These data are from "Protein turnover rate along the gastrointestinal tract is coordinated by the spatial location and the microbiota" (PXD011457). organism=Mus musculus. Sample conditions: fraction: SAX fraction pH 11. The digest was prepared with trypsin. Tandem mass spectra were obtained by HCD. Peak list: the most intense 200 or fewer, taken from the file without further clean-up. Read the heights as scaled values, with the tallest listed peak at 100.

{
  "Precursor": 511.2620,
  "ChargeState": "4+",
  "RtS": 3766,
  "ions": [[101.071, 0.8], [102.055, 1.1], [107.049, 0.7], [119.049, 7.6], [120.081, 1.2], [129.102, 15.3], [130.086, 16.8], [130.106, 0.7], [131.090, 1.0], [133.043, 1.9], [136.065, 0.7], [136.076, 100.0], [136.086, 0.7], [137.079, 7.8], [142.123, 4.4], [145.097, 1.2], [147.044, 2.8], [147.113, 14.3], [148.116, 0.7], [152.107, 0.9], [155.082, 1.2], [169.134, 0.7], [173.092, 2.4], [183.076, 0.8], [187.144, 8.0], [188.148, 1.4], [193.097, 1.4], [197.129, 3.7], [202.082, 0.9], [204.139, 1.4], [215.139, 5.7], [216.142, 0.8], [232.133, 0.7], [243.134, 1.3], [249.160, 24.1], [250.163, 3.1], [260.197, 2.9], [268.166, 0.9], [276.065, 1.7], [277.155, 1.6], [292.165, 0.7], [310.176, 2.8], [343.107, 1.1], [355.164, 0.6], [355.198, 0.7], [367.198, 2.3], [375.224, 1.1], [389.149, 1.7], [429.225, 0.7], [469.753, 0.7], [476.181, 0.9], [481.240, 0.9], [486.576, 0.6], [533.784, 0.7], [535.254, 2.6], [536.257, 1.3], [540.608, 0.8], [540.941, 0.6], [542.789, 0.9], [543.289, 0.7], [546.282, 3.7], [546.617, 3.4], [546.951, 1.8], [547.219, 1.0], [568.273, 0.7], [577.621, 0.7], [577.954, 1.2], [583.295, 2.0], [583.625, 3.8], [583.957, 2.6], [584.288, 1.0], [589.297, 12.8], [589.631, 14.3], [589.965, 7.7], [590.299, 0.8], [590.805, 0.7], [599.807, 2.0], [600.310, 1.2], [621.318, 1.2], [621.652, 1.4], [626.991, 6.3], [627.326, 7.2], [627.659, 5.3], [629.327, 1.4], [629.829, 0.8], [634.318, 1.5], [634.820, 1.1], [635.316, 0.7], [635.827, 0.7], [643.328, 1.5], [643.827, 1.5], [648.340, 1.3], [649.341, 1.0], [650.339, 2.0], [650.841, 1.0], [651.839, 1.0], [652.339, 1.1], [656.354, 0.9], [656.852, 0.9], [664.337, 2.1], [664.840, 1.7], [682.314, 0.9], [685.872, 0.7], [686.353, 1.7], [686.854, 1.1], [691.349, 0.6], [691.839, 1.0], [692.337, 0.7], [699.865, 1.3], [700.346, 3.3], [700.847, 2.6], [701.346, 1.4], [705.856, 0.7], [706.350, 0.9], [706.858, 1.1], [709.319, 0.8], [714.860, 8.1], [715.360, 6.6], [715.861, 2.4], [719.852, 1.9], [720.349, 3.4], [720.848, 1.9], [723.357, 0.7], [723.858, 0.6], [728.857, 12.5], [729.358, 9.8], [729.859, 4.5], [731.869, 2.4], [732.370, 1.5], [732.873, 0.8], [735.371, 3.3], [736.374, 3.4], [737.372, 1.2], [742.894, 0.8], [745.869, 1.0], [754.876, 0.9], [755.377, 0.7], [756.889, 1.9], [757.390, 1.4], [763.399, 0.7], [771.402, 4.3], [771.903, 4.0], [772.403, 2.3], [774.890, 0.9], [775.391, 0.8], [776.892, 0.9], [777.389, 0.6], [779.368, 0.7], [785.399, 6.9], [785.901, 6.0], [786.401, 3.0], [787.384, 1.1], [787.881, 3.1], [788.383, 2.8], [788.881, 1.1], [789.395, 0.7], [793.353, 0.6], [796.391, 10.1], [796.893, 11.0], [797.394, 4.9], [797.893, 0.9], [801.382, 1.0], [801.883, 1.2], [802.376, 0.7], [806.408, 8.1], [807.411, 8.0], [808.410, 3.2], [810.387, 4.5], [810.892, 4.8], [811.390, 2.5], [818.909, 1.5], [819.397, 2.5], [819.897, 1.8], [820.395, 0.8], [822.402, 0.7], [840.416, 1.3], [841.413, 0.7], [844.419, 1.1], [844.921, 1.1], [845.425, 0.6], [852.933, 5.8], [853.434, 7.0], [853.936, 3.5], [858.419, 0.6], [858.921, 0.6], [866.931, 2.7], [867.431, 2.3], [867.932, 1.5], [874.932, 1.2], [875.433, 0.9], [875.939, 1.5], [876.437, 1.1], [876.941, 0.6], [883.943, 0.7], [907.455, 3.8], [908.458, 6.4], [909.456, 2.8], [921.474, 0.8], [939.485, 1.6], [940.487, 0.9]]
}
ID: YIEAC(cam)ARRIVQNSNGYK [0.90]
Modifications: carbamidomethylation on C5; Calculated monoisotopic mass: 2041.0163 Da; Error: +1.2 ppm; Intensity explained: 46%; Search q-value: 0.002; Source protein: UDP-glucose 6-dehydrogenase (Ugdh, O70475); Residues: 108-124; Species: Mus musculus; Order not fixed by the main ion series: A4-Q11
Fragment annotation: 147.113 is y1+, 310.176 is y2+, 367.198 is y3+, 481.240 is y4+, 568.273 is y5+, 682.314 is y6+, 546.282 is y14+++, 589.297 is y15+++, 626.991 is y16+++, 277.155 is b2+, 866.931 is b15++, 129.102 is y1-H2O+, 130.086 is y1-NH3+, 292.165 is y2-H2O+, 793.353 is y7-NH3+, 774.890 is y13-NH3++, 874.932 is y15-NH3++, 858.419 is b15-NH3++, 249.160 is a2+, 202.082 is internal NS, 215.139 is internal IE-CO, 243.134 is internal IE, 101.071 is imm. Q, 102.055 is imm. E, 133.043 is imm. C(cam), 136.076 is imm. Y, 130.106 is y1-H2O+ isotope, 131.090 is y1-NH3+ isotope, 137.079 is imm. Y isotope, 148.116 is y1+ isotope, 216.142 is internal IE-CO isotope, 250.163 is a2+ isotope, 546.617 is y14+++ isotope, 546.951 is y14+++ 2nd isotope, 589.631 is y15+++ isotope, 589.965 is y15+++ 2nd isotope, 590.299 is y15+++ 3rd isotope, 627.326 is y16+++ isotope, 627.659 is y16+++ 2nd isotope, 775.391 is y13-NH3++ isotope, 858.921 is b15-NH3++ isotope, 867.431 is b15++ isotope, 867.932 is b15++ 2nd isotope, 875.433 is y15-NH3++ isotope, 875.939 is y15-NH3++ 2nd isotope, 876.437 is y15-NH3++ 3rd isotope